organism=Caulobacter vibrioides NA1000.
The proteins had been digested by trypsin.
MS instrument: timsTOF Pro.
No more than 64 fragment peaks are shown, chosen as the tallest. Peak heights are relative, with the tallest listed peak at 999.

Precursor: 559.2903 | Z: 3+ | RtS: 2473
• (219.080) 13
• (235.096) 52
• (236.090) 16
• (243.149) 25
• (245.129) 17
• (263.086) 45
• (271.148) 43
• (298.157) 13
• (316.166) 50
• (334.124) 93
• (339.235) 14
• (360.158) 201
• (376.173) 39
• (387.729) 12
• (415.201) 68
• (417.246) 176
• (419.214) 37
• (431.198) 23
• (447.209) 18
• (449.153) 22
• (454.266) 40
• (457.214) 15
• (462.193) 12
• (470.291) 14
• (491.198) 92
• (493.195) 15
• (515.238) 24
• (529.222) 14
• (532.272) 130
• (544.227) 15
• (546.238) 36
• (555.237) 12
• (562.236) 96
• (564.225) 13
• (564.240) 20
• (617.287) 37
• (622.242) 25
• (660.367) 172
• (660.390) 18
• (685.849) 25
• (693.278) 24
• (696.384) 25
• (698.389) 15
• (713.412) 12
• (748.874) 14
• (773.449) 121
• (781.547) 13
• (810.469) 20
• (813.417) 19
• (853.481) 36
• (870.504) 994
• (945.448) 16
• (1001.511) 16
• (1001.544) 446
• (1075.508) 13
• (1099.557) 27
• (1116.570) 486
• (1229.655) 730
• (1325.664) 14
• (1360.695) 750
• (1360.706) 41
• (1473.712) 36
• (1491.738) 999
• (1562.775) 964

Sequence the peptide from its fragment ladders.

A neutral mass of 1674.849 Da follows from the precursor at m/z 559.2903 with charge 3+.

y ions read from the C-terminal end; the starting point is water plus a proton (19.018):
y 417.246: +398.228 = residues not identified by this step
y 532.272: +115.026 = D
y 660.367: +128.095 = K
y 773.449: +113.082 = L/I
y 870.504: +97.055 = P
y 1001.544: +131.040 = M
y 1116.570: +115.026 = D
y 1229.655: +113.085 = L/I
y 1360.695: +131.040 = M
y 1491.738: +131.043 = M
y 1562.775: +71.037 = A
MH+ - last y ion: 113.08 = L/I

b series, reading in from the N-terminus, initial value a proton (1.007):
b 316.166: +315.159 = residues not identified by this step
b 447.209: +131.043 = M

So far the sequence reads LAMMLDMPLKD(398.228 Da), with masses in place of the unread parts. I and L are not distinguished.

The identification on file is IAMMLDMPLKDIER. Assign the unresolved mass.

- IER: calculated 398.228, observed 398.228
Its calculated mass is 1674.851 Da, and the precursor gives 1674.849.

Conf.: confident, 99%
Identified fragments:
mz,ion
417.25,y3 +IER
532.27,y4 +D
660.37,y5 +K
773.45,y6 +L
870.50,y7 +P
1001.54,y8 +M
1116.57,y9 +D
1229.66,y10 +L
1360.70,y11 +M
1491.74,y12 +M
1562.78,y13 +A
316.17,b3 +IAM
447.21,b4 +M
853.48,y7-NH3
1473.71,y12-H2O
298.16,b3-H2O
419.21,a4
263.09,int. MM
334.12,int. AMM
360.16,int. MLD
376.17,int. MML
454.27,int. PLKD
457.21,int. LDMP
491.20,int. MMLD